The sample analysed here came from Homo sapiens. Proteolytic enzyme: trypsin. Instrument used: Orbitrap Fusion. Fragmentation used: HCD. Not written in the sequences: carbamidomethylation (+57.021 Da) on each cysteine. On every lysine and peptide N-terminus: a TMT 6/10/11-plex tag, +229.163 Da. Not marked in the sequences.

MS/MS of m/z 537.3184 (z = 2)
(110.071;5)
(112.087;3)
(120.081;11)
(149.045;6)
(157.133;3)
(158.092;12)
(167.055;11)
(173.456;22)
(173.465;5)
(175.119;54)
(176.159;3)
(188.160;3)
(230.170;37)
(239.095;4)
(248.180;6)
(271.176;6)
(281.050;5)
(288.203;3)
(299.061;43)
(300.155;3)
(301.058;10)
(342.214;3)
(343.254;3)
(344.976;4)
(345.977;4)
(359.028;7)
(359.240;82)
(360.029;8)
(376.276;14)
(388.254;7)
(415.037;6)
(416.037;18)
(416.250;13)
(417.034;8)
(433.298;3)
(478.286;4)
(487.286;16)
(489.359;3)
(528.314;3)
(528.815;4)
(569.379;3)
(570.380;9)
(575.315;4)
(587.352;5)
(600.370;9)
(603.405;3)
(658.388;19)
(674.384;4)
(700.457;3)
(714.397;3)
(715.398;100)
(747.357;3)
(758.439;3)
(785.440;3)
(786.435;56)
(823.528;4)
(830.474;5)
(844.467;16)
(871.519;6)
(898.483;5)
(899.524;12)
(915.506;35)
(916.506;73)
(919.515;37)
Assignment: WALDALR
Confidence in the match: firm, 99%
Next best: none close
PTMs: only the fixed ones
Chemical formula: C47[13C]4H81N12[15N]O12
Mass error: -0.9 ppm
Explained intensity: 52%
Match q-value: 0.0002
Protein match: Rho guanine nucleotide exchange factor 12 (ARHGEF12, Q9NZN5)
Protein positions: 1248-1254
Observed mass: 1072.622 Da
Peak assignments: y1 = 175.12; y2 = 288.20; y3 = 359.24; y5 = 587.35; y6 = 658.39; b1 = 416.25; b2 = 487.29; b3 = 600.37; b4 = 715.40; b5 = 786.44; b6 = 899.52; y1-NH3 = 158.09; y2-NH3 = 271.18; y3-NH3 = 342.21; a1 = 388.25; a5 = 758.44; a6 = 871.52; prec-H2O 2+ = 528.31; internal ALD = 300.16; R-NH3 immonium = 112.09; intact tag = 230.17; prec-H2O 2+ 13C = 528.82